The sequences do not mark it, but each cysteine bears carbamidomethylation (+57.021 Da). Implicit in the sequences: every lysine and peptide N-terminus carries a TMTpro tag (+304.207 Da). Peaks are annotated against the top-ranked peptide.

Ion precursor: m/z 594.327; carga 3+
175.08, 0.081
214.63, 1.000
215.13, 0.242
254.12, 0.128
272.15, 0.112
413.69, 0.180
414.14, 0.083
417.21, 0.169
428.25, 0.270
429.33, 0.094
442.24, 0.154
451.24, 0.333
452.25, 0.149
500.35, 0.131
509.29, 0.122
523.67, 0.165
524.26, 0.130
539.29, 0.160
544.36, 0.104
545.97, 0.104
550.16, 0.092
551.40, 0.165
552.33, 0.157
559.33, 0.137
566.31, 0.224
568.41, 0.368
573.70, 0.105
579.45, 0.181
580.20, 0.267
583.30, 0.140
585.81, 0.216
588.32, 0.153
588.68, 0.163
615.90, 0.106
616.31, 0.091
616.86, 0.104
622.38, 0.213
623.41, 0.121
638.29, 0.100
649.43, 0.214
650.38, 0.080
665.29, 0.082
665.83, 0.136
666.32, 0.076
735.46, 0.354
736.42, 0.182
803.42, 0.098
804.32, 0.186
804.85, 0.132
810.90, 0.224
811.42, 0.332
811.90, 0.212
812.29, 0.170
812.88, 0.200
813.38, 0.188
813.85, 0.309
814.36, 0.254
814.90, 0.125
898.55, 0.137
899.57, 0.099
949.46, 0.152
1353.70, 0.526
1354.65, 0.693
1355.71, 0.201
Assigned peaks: 175.08 (y1); 428.25 (y3); 214.63 (y3++); 272.15 (y4++); 413.69 (y7++); 442.24 (y8++); 523.67 (y9++); 580.20 (y10++); 622.38 (b3); 735.46 (b4); 898.55 (b5); 1353.70 (b10); 804.32 (b12++); 588.68 (precursor-H2O+++); 429.33 (y3 13C); 736.42 (b4 13C); 899.57 (b5 13C)
Candidates, best first:
1. AFVIYGPGEDPRR (firm, 99%)
Chemical formula: C75[13C]7H126N20[15N]2O22; Intensity explained: 34%; Backbone bonds with an ion: 7 of 12; From protein: UDP-glucose 4-epimerase (KY5_0698, A0A291Q2K6); Residues: 184-196; Taxon: Streptomyces formicae; Neutral mass: 1779.959 Da; Order not shown by the fragments: A1-V3, P7-E9, P11-R12

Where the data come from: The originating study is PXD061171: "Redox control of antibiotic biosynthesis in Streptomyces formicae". The sample derives from Streptomyces formicae. Sample details: material: whole-cell biomass; medium: SFM agar; time: 5 days growth. Enzyme: trypsin. Spectra were recorded on Orbitrap Eclipse using CID fragmentation. The fragment scans are low resolution (about ±0.5 m/z).